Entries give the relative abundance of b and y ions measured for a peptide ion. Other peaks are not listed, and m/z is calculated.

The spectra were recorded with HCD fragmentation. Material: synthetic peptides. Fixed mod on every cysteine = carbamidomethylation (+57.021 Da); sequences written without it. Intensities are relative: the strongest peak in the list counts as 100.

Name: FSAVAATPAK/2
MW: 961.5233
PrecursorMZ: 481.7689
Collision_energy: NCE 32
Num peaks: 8
147.113 100 y1
235.108 28 b2
315.203 74 y3
558.325 61 y6
648.335 16 b7
657.393 24 y7
728.430 29 y8
815.462 35 y9

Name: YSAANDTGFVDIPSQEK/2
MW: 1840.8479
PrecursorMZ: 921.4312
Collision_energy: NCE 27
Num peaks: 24
147.113 2 y1
251.103 6 b2
276.155 3 y2
322.140 7 b3
393.177 6 b4
404.214 2 y3
491.246 6 y4
507.220 2 b5
588.299 100 y5
622.247 4 b6
701.383 18 y6
723.294 2 b7
816.410 20 y7
915.478 19 y8
927.384 3 b9
1026.453 2 b10
1062.547 11 y9
1119.568 25 y10
1141.480 6 b11
1220.616 18 y11
1254.564 5 b12
1335.643 12 y12
1449.686 17 y13
1520.723 7 y14

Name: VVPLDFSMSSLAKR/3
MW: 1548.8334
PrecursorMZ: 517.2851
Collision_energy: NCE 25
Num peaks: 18
175.119 1 y1
199.144 14 b2
303.214 1 y2
331.203 1 y6^2
374.251 1 y3
440.239 1 y8^2
487.335 1 y4
513.774 2 y9^2
571.287 12 y10^2
574.367 1 y5
627.829 7 y11^2
661.399 2 y6
676.356 100 y12^2
725.890 1 y13^2
792.440 1 y7
879.472 2 y8
1026.540 1 y9
1141.567 2 y10

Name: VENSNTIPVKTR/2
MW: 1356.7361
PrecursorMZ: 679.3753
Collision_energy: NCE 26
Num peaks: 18
175.119 7 y1
229.118 15 b2
276.167 8 y2
343.161 7 b3
404.262 6 y3
430.193 3 b4
508.298 7 y9^2
544.236 2 b5
565.320 57 y10^2
600.383 100 y5
629.841 15 y11^2
645.284 7 b6
713.467 17 y6
758.368 10 b7
814.515 21 y7
928.557 12 y8
1015.589 13 y9
1129.632 19 y10

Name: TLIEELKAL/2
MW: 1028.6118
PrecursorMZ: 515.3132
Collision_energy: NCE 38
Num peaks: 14
132.102 9 y1
203.139 7 y2
215.139 100 b2
328.223 4 b3
331.234 44 y3
408.247 1 y7^2
444.318 13 y4
457.266 8 b4
573.361 8 y5
586.308 1 b5
702.403 13 y6
815.487 7 y7
898.524 1 b8
928.571 1 y8

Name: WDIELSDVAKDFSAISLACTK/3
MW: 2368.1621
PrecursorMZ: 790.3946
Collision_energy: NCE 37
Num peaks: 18
147.113 43 y1
248.160 37 y2
302.114 100 b2
408.191 54 y3
415.198 15 b3
479.228 61 y4
592.312 39 y5
679.344 85 y6
706.366 11 y13^2
792.428 34 y7
813.414 13 y15^2
863.466 27 y8
950.498 29 y9
1034.535 13 y19^2
1097.566 23 y10
1212.593 43 y11
1340.688 14 y12
1411.725 21 y13

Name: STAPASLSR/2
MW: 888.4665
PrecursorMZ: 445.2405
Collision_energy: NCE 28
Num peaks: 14
175.119 1 y1
189.087 12 b2
260.124 2 b3
262.151 2 y2
315.682 100 y6^2
351.201 23 y7^2
357.177 1 b4
375.235 3 y3
428.214 1 b5
462.267 15 y4
533.304 18 y5
630.357 96 y6
701.394 30 y7
802.442 1 y8

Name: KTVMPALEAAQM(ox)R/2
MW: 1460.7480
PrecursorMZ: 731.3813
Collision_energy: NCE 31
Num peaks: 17
175.119 5 y1
230.150 9 b2
329.218 8 b3
460.259 27 b4
501.755 8 y9^2
521.250 4 y4
567.276 2 y10^2
592.287 9 y5
721.330 9 y6
741.433 2 b7
834.414 9 y7
905.451 8 y8
941.512 2 b9
1002.504 100 y9
1133.544 16 y10
1232.613 8 y11
1333.660 5 y12